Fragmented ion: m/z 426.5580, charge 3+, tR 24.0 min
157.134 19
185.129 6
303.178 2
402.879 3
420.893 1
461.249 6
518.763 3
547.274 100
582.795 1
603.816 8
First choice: ALGDYARVEQR, 0.99
Modified residues: none | Monoisotopic mass: 1276.6524 Da | Cleavages seen: 5 of 10 | Precursor neutral mass: 1276.652 Da | Order not shown by the fragments: Y5-E9, Q10-R11
Interpreted peaks:
157.13: a2
185.13: b2
303.18: y2
402.88: y10+++
461.25: y7++
518.76: y8++
547.27: y9++
603.82: y10++

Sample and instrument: Sample details: run type: standard. Fragment ions were generated by HCD. The peptides are synthetic standards.